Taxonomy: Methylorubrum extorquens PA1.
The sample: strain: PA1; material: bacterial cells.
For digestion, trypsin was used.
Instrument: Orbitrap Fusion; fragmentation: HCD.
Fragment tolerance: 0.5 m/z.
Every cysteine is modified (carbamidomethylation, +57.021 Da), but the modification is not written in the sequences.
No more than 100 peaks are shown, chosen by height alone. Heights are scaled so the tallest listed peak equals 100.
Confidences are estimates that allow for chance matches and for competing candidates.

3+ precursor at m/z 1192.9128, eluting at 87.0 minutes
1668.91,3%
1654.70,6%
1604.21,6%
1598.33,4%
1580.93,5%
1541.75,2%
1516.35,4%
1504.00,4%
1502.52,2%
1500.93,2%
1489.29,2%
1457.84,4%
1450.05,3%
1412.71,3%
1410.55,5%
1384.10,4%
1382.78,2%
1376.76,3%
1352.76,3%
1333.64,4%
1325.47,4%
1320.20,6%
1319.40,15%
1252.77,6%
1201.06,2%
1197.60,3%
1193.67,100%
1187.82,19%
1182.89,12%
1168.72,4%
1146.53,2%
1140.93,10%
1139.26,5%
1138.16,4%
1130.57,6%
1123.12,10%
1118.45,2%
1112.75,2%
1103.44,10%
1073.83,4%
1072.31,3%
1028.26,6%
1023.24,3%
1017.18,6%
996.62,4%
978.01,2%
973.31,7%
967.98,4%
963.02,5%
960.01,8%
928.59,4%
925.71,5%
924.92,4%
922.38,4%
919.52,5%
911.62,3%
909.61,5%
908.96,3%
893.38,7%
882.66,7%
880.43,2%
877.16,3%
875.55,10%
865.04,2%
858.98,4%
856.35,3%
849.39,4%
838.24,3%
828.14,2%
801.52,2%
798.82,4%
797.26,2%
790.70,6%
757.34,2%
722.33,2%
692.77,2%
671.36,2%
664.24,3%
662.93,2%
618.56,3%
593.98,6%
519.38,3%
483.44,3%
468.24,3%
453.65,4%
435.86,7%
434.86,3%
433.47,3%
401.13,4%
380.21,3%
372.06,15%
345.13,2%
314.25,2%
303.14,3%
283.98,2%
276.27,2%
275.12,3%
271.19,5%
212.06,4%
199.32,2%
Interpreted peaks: b3 271.19 | y3 275.12 | y4 372.06 | y11^2 593.98 | y9 973.31 | y20^2 1140.93 | y25^2 1382.78 | y13-18 1412.71
Rank 1: NGVLISNDKGEAVAYAMWNLEDRGPMMIEPGAK
How sure: 85%
Lower-ranked matches: none of these 15%
PTMs: none
Chemical formula: C155H246N42O49S3
Precursor error: -1.3 ppm
Bonds covered: 7 of 32
Protein match: Large ribosomal subunit assembly factor BipA (typA, A0A1S1P7R4)
Residues: 484-516
Species: Methylorubrum extorquens
Precursor neutral mass: 3575.717 Da
Order not shown by the fragments: N1-V3, L4-D8, K9-V13, A14-D22, R23-G24, P25-E29, G31-K33